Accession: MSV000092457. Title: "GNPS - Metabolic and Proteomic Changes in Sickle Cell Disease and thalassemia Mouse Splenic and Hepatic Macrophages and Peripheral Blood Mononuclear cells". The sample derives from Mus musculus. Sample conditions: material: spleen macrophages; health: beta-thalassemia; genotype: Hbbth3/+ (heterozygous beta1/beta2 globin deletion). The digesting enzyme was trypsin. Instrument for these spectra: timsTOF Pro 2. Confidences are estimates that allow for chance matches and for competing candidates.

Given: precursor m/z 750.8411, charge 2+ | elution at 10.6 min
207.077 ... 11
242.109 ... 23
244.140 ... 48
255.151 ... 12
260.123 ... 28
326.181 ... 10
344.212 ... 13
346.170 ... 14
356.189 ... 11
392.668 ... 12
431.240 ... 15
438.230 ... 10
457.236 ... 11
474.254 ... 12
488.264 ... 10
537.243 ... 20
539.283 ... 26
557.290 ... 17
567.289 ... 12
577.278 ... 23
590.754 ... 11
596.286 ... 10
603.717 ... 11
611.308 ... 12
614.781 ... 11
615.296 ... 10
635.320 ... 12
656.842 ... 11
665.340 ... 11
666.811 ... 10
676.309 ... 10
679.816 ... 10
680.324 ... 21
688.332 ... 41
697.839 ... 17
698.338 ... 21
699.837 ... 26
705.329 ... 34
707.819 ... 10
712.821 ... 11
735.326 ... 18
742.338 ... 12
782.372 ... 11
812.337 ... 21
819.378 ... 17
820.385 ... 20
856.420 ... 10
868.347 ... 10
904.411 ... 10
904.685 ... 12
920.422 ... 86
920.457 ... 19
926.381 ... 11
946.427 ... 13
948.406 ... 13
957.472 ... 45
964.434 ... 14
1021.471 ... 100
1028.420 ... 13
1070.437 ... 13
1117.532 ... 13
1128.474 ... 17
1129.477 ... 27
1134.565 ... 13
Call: SRYQHFFEAC(cam)R, weak
Peak identities:
244.140	b2+
742.338	precursor-NH3++
812.337	y6-NH3+
819.378	b6+
948.406	y7-H2O+